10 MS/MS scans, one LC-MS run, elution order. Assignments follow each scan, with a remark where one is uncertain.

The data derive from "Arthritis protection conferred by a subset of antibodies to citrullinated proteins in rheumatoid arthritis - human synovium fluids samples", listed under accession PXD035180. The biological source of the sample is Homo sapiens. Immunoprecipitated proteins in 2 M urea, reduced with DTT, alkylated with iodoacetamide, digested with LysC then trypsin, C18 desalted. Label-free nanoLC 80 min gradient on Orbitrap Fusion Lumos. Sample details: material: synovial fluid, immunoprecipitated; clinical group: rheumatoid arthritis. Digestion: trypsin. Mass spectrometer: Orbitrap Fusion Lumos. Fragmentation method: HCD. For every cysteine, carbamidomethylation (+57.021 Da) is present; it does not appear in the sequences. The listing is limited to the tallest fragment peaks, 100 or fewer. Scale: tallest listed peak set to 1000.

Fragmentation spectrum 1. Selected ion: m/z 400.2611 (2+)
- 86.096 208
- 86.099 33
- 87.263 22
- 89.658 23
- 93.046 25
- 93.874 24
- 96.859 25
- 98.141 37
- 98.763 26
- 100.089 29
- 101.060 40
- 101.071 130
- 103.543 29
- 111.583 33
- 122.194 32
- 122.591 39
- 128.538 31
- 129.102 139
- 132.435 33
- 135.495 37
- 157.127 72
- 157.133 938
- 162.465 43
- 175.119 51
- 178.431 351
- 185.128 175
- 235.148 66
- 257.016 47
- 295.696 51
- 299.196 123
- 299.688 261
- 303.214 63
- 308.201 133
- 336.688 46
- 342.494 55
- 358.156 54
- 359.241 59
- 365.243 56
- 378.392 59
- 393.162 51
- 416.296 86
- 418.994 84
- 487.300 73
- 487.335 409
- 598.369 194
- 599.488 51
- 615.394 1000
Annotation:
303.214 → y2
416.296 → y3
487.335 → y4
615.394 → y5
308.201 → y5++
185.128 → b2
129.102 → y1-H2O
598.369 → y5-NH3
299.688 → y5-NH3++
157.133 → a2
86.096 → imm(L/I)
101.071 → imm(Q)
What it could be:
1) AIQALRK	highly likely
Mods: none; Formula: C35H66N12O9; Observed mass: 798.508 Da

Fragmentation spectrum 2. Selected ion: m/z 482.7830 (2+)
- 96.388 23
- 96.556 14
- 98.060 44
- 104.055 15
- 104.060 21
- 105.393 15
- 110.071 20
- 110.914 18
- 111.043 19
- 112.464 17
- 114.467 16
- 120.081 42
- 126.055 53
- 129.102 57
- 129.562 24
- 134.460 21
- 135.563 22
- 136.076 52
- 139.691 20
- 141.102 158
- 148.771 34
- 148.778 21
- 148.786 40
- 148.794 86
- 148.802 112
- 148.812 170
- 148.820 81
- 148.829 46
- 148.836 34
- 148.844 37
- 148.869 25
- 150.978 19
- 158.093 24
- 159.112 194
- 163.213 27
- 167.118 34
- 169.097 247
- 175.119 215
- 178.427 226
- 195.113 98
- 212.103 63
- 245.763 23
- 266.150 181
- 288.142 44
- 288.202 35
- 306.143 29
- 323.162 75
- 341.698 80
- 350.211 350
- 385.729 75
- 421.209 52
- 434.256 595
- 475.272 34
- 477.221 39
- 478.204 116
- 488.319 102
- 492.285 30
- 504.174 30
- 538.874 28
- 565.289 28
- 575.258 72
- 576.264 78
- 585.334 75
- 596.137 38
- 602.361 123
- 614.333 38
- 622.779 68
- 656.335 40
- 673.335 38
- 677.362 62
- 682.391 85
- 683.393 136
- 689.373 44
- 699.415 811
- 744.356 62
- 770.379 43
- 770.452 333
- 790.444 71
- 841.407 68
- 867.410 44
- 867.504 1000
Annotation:
175.119 → y1
288.202 → y2
488.319 → y4
602.361 → y5
699.415 → y6
350.211 → y6++
770.452 → y7
385.729 → y7++
867.504 → y8
434.256 → y8++
195.113 → b2
266.150 → b3
677.362 → b7
790.444 → b8
158.093 → y1-NH3
585.334 → y5-NH3
682.391 → y6-NH3
341.698 → y6-NH3++
167.118 → a2
141.102 → int PA-CO
169.097 → int PA
212.103 → int PN
What it could be:
1) PPAPNSLIR	almost certain
Mods: none; Formula: C43H73N13O12; Protein match: Complement C1q subcomponent subunit C (C1QC, P02747); Observed mass: 963.551 Da

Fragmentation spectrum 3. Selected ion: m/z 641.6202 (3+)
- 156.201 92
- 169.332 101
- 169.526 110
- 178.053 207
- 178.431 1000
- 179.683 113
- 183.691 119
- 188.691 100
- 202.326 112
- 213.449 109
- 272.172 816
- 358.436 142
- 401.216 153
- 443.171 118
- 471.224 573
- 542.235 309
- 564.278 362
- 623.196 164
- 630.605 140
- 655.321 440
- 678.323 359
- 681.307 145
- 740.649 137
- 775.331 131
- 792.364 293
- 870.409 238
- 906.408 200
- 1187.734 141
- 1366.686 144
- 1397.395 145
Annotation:
272.172 → y2
401.216 → y3
564.278 → y4
678.323 → y5
792.364 → y6
906.408 → y7
443.171 → b3
542.235 → b4
655.321 → b5
870.409 → b7
775.331 → y6-NH3
What it could be:
1) [+43.0058]-FDHVITNM[+15.9949]NNNYEPR	highly likely
Mods: carbamylation on the N-terminus and oxidation on M8; Formula: C81H119N25O28S; Protein match: Complement C1q subcomponent subunit B (C1QB, P02746); Observed mass: 1921.839 Da

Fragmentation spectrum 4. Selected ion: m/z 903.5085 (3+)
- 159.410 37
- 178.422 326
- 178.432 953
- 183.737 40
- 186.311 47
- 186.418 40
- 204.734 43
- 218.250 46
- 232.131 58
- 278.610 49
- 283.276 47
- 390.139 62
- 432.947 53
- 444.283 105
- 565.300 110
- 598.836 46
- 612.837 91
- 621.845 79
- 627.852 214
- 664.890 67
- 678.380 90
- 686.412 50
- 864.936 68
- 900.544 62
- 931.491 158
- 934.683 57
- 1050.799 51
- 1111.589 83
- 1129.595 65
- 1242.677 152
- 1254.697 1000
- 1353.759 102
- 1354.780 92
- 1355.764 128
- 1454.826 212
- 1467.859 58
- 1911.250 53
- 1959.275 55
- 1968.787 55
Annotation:
444.283 → y4
686.412 → y6
900.544 → y8
1254.697 → y11
627.852 → y11++
1353.759 → y12
931.491 → b8
1129.595 → b10
565.300 → b10++
1242.677 → b11
621.845 → b11++
1355.764 → b12
678.380 → b12++
1454.826 → b13
1111.589 → b10-H2O
612.837 → b11-H2O++
What it could be:
1) NKIADFELPTIIVPEQTIEIPSIK	highly likely
Mods: none; Formula: C125H206N28O38; Protein match: Apolipoprotein B-100 (APOB, P04114); Observed mass: 2707.504 Da

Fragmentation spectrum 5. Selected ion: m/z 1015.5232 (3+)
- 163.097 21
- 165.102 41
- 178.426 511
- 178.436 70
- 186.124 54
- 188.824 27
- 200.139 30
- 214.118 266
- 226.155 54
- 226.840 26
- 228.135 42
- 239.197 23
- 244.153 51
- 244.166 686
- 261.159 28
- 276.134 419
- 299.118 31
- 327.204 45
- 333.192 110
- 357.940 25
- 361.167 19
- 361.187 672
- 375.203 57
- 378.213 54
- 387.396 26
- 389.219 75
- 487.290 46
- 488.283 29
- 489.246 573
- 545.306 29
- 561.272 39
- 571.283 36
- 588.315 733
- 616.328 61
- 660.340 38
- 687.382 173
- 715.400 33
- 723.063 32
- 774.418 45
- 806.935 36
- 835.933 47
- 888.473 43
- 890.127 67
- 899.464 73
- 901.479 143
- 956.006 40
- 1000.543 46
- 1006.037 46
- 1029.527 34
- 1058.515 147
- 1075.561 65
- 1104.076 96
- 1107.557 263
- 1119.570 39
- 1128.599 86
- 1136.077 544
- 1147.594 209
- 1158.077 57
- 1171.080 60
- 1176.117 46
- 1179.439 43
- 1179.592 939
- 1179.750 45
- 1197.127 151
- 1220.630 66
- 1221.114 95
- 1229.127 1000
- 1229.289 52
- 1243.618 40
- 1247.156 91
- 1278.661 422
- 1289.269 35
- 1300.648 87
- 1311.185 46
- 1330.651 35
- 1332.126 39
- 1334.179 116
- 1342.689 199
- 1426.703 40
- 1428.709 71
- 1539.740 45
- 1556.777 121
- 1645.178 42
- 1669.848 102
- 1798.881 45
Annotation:
244.166 → y2
487.290 → y4
616.328 → y5
715.400 → y6
901.479 → y7
1000.543 → y8
1128.599 → y9
1243.618 → y10
1300.648 → y11
1428.709 → y12
1556.777 → y13
1669.848 → y14
899.464 → y15++
956.006 → y16++
1107.557 → y19++
1136.077 → y20++
1179.592 → y21++
1229.127 → y22++
1278.661 → y23++
1342.689 → y24++
214.118 → b2
361.187 → b3
489.246 → b4
588.315 → b5
687.382 → b6
774.418 → b7
226.155 → y2-H2O
1539.740 → y13-NH3
1075.561 → y19-CH4SO++
1104.076 → y20-CH4SO++
1147.594 → y21-CH4SO++
1171.080 → y21-NH3++
1197.127 → y22-CH4SO++
1220.630 → y22-NH3++
1334.179 → y24-NH3++
571.283 → b5-NH3
186.124 → a2
333.192 → a3
200.139 → int QV-CO
228.135 → int QV
261.159 → int LF
276.134 → int FQ
327.204 → int QVV
375.203 → int FQV
389.219 → int LFQ
What it could be:
1) [+43.0058]-GLFQVVSGGM[+15.9949]VLQLQQGDQVWVEKDPK	highly likely
Mods: carbamylation on the N-terminus and oxidation on M10; Formula: C135H214N36O42S; Protein match: Complement C1q subcomponent subunit A (C1QA, P02745); Observed mass: 3043.548 Da

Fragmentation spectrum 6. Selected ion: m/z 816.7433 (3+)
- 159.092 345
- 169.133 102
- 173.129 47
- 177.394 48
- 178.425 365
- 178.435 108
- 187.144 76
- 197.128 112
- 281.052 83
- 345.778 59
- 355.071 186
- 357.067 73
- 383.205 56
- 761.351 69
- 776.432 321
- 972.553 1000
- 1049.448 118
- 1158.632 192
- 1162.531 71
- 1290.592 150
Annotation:
776.432 → y6
972.553 → y8
1158.632 → y9
1049.448 → b9
1162.531 → b10
1290.592 → b11
197.128 → b2-H2O
187.144 → a2
383.205 → int WPV
159.092 → imm(W)
What it could be:
1) TIDQM[+15.9949]LN[+0.9840]SELQWPVPDIYLR	more likely than not
2) TIDQ[+0.9840]M[+15.9949]LNSELQWPVPDIYLR	less likely
Protein match: Apolipoprotein B-100 (APOB, P04114); Observed mass: 2447.208 Da

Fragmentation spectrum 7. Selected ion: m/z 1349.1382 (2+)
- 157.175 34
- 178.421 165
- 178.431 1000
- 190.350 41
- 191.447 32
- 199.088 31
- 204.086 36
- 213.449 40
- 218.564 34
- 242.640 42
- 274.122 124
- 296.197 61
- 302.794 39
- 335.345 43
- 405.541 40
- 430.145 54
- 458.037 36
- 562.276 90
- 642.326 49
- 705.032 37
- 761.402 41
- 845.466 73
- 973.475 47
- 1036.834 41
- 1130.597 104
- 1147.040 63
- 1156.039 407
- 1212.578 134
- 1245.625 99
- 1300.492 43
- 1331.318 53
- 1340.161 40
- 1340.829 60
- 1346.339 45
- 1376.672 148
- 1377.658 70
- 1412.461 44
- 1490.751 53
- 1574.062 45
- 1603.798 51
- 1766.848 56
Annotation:
562.276 → y5
845.466 → y8
1130.597 → y11
1245.625 → y12
1376.672 → y13
1603.798 → y15
1766.848 → y16
1156.039 → y22++
1212.578 → y23++
274.122 → b2
642.326 → b6
1147.040 → y22-H2O++
What it could be:
1) ICLPGTSSDYNLMDGDLGLISGWGR	highly likely
Mods: only the fixed ones; Formula: C116H181N31O39S2; Protein match: Complement C1s subcomponent (C1S, P09871); Observed mass: 2696.262 Da

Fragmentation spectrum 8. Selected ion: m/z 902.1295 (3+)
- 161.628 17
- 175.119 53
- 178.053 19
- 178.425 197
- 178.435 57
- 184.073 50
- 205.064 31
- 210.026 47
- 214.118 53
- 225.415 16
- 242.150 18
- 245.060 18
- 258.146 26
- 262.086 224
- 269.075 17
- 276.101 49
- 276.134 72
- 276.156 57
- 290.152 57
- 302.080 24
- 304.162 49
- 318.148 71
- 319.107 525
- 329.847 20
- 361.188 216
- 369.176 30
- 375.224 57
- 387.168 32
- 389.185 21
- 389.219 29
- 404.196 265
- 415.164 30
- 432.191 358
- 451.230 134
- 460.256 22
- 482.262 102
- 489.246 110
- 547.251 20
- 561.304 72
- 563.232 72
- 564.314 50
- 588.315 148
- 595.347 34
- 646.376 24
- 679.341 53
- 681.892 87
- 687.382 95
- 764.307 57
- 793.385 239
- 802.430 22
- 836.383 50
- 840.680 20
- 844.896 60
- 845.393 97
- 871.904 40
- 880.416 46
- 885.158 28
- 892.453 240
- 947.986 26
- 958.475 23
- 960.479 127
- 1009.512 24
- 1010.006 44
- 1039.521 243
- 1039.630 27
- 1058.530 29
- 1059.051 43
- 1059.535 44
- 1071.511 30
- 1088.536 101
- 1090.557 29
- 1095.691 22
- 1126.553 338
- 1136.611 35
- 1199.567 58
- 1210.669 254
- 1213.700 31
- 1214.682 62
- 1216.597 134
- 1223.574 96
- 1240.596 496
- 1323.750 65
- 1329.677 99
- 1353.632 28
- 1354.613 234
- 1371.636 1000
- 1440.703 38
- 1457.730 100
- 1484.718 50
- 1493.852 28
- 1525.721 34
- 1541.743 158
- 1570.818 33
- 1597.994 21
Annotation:
276.156 → y2
375.224 → y3
561.304 → y4
960.479 → y8
1088.536 → y9
1216.597 → y10
1329.677 → y11
1457.730 → y12
1570.818 → y13
1009.512 → y18++
1059.051 → y19++
214.118 → b2
361.188 → b3
489.246 → b4
588.315 → b5
687.382 → b6
258.146 → y2-H2O
1071.511 → y9-NH3
1199.567 → y10-NH3
1440.703 → y12-NH3
1010.006 → y18++ isotope
What it could be:
1) [+43.0058]-GLFQVVSGGM[+15.9949]VLQLQQGDQVWVEK	highly likely
Mods: carbamylation on the N-terminus and oxidation on M10; Formula: C120H190N32O37S; Protein match: Complement C1q subcomponent subunit A (C1QA, P02745); Observed mass: 2703.367 Da

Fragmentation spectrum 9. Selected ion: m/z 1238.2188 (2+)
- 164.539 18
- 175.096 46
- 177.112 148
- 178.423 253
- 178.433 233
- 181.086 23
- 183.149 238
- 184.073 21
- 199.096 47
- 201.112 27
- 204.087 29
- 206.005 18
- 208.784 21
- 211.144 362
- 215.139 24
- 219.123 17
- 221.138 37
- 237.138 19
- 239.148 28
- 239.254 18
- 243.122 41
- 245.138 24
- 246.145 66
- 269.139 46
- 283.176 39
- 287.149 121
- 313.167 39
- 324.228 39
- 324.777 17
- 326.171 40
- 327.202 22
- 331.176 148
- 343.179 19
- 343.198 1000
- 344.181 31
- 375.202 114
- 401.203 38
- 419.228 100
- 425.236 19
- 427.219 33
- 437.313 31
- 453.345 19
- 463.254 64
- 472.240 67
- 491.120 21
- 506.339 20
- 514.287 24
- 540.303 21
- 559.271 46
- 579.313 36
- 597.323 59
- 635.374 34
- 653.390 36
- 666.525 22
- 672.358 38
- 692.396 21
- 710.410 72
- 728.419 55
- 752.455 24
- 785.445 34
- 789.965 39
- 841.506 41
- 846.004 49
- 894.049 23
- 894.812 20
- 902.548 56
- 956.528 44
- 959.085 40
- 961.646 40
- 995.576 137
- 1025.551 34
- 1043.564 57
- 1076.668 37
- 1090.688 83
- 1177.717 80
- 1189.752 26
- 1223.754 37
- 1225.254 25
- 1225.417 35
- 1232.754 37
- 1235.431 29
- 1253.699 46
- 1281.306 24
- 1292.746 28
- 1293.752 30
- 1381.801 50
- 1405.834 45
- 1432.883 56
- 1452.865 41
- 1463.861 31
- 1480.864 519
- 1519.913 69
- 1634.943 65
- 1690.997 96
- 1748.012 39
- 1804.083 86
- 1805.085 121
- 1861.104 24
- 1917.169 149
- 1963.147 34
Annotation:
246.145 → y2
343.198 → y3
472.240 → y4
559.271 → y5
672.358 → y6
785.445 → y7
995.576 → y9
1432.883 → y13
1519.913 → y14
1634.943 → y15
1748.012 → y16
1861.104 → y17
215.139 → b2
401.203 → b4
514.287 → b5
728.419 → b7
841.506 → b8
956.528 → b9
1043.564 → b10
1253.699 → b12
1381.801 → b13
1480.864 → b14
1690.997 → b16
846.004 → b16++
1804.083 → b17
902.548 → b17++
1917.169 → b18
959.085 → b18++
326.171 → y3-NH3
597.323 → b6-H2O
710.410 → b7-H2O
1025.551 → b10-H2O
1452.865 → a14
183.149 → int PI-CO
211.144 → int PI
324.228 → int PLL
427.219 → int LSEP
437.313 → int PLLL
653.390 → int PLLLSE
1805.085 → b17 isotope
What it could be:
1) TLADLTLLDSPIKVPLLLSEPIN	almost certain
Mods: none; Formula: C114H195N25O35; Protein match: Apolipoprotein B-100 (APOB, P04114); Observed mass: 2474.423 Da

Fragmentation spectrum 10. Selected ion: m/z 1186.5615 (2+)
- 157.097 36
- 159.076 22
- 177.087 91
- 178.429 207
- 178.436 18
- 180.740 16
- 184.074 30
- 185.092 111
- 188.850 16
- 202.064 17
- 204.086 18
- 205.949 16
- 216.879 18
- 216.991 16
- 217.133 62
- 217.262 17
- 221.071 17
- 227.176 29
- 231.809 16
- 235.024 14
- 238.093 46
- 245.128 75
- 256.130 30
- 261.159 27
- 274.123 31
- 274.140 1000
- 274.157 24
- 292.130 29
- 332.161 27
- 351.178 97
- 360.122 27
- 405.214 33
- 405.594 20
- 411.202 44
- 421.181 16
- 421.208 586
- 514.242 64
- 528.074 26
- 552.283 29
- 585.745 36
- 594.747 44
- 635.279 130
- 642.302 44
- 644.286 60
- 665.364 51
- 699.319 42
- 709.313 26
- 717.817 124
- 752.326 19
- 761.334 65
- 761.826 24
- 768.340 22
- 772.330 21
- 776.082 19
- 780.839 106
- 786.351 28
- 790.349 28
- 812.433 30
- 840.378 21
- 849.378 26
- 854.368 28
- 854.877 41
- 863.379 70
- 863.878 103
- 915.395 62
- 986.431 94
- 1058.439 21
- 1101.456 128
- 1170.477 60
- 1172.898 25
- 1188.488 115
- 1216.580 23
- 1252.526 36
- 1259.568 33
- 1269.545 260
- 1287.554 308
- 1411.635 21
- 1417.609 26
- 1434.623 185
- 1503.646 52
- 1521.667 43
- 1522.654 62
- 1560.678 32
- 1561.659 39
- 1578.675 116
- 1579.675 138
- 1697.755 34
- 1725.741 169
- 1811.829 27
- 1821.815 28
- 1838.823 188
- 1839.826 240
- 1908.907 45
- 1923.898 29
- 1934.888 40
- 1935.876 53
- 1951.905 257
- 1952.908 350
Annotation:
177.087 → y2
274.140 → y3
421.208 → y4
238.093 → b2
351.178 → b3
514.242 → b4
642.302 → b5
699.319 → b6
786.351 → b7
915.395 → b8
986.431 → b9
1101.456 → b10
1188.488 → b11
594.747 → b11++
1287.554 → b12
644.286 → b12++
1434.623 → b13
717.817 → b13++
1521.667 → b14
761.334 → b14++
1578.675 → b15
1725.741 → b16
863.379 → b16++
1838.823 → b17
1951.905 → b18
159.076 → y2-H2O
256.130 → y3-H2O
768.340 → b7-H2O
1170.477 → b11-H2O
585.745 → b11-H2O++
1269.545 → b12-H2O
635.279 → b12-H2O++
1417.609 → b13-NH3
1503.646 → b14-H2O
752.326 → b14-H2O++
1560.678 → b15-H2O
1561.659 → b15-NH3
780.839 → b15-H2O++
854.368 → b16-H2O++
1821.815 → b17-NH3
1934.888 → b18-NH3
1259.568 → a12
1697.755 → a16
157.097 → int PS-CO
185.092 → int PS
217.133 → int FP-CO
227.176 → int LI
245.128 → int FP
261.159 → int FL
292.130 → int YQ
332.161 → int FPS
405.214 → int IYQ
854.877 → b16-H2O++ isotope
863.878 → b16++ isotope
1579.675 → b15 isotope
1839.826 → b17 isotope
1935.876 → b18-NH3 isotope
1952.908 → b18 isotope
What it could be:
1) [+43.0058]-GHIYQGSEADSVFSGFLIFPSA	less likely
Observed mass: 2371.108 Da